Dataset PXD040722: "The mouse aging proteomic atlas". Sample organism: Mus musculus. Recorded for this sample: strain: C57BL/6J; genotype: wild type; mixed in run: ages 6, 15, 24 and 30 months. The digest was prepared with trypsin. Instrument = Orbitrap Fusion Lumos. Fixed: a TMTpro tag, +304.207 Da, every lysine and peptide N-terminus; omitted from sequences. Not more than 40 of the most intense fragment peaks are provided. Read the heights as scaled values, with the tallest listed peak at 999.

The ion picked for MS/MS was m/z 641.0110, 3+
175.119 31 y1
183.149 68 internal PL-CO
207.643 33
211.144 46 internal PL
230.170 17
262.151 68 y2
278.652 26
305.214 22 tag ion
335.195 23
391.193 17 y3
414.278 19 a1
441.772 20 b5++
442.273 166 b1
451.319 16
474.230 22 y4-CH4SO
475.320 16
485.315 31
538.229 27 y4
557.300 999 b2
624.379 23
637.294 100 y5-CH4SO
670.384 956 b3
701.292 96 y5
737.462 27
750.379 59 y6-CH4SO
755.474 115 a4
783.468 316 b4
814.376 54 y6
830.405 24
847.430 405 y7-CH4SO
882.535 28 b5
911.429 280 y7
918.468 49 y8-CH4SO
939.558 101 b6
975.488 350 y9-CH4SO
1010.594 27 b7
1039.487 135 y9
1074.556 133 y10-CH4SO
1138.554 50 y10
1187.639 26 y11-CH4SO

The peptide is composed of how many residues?
14 residues.

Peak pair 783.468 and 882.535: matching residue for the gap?
gap=99.067; residue=valine (V); residue mass=99.068

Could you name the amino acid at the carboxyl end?
Arginine, written R.

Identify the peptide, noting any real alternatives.
HDLLVGAPLYM[Oxidation]ESR
Estimated confidence: high, 99%

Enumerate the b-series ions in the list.
b1, b2, b3, b4, b5, b6 and b7.

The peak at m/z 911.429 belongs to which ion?
The signal at m/z 911.429 corresponds to y7, namely the last 7 residues (PLYMESR), charge 1+.

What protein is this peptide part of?
Integrin alpha-IIb (Itga2b, Q9QUM0), residues 334 to 347; the same sequence is also encoded elsewhere (other genes: 1).

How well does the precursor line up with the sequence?
With a calculated m/z of 641.0106, the error comes to +0.6 ppm.